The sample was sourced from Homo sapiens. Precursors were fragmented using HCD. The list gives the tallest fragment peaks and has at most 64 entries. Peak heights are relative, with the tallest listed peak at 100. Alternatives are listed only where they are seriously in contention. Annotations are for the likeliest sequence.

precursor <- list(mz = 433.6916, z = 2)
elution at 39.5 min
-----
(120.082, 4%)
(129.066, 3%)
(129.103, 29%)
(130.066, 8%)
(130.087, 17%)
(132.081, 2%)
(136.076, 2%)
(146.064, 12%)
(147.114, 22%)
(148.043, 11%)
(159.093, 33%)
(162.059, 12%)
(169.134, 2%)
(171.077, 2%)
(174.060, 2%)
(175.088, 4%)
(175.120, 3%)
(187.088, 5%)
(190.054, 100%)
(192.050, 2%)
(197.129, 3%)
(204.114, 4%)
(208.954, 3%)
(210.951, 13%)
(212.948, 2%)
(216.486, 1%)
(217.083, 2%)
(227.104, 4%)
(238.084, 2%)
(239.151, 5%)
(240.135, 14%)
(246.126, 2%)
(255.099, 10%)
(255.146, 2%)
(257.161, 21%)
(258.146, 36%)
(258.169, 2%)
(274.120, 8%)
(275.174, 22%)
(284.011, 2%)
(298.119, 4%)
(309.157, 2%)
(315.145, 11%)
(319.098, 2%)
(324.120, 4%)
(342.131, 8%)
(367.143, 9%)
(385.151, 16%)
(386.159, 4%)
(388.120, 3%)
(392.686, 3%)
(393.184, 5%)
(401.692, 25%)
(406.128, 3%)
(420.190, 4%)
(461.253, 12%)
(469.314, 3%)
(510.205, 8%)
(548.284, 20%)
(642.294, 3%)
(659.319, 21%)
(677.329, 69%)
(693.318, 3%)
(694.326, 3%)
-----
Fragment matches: 147.114 -> y1 | 275.174 -> y2 | 461.253 -> y3 | 548.284 -> y4 | 677.329 -> y5 | 190.054 -> b1 | 319.098 -> b2 | 406.128 -> b3 | 129.103 -> y1-18 | 130.087 -> y1-17 | 257.161 -> y2-18 | 258.146 -> y2-17 | 659.319 -> y5-18 | 255.099 -> b2-64 | 342.131 -> b3-64 | 388.120 -> b3-18 | 162.059 -> a1 | 401.692 -> parent-64^2 | 217.083 -> int. ES | 246.126 -> int. SW-28 | 274.120 -> int. SW | 315.145 -> int. WQ | 159.093 -> immonium W
Call: [+42.0106]-M[+15.9949]ESWQK - firm
Bonds covered: 5 of 5 | From protein: Centrosomal protein of 85 kDa (CEP85, Q6P2H3) | Protein positions: 569-574 | Observed mass: 865.369 Da | Order taken from the database: none